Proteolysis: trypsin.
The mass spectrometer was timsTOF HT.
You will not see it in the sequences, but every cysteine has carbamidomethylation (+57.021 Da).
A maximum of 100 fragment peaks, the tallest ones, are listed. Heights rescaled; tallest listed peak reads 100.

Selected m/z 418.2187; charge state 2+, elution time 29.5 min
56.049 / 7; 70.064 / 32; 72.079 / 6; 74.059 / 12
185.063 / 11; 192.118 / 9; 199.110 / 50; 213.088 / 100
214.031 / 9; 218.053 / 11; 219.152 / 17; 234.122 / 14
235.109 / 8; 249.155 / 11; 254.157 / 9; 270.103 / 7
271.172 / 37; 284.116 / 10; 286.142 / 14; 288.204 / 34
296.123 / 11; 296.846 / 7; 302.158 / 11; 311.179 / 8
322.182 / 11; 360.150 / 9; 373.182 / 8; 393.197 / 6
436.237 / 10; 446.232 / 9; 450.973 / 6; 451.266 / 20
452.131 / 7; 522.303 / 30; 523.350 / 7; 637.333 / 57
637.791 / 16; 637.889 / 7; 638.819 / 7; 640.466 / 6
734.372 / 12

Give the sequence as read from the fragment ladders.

A precursor at m/z 418.2187 with charge 2+ means a neutral mass of 834.423 Da.

The y series goes from the C-terminus, and its starting value is water plus a proton (19.018):
y2 288.204: +269.186 = perhaps L/I + R (order unknown)
y3 451.266: +163.062 = Y
y4 522.303: +71.037 = A
y5 637.333: +115.030 = D
y6 734.372: +97.039 = P
Mass difference, last y ion to MH+: 101.06 = T

Result: TPDAY(269.186 Da), incomplete where a mass is shown.

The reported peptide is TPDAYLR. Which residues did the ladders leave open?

269.186 Da is LR, whose residues add up to 269.185.
Calculated mass 834.424 Da; observed 834.423 Da.

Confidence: almost certain, 98%
Peak identities: 70.064 (immonium P) | 74.059 (a1+) | 199.110 (b2+) | 213.088 (internal-PD) | 235.109 (internal-AY) | 271.172 (y2-NH3+) | 286.142 (a3+) | 288.204 (y2+) | 296.123 (b3-H2O+) | 451.266 (y3+) | 522.303 (y4+) | 637.333 (y5+) | 734.372 (y6+)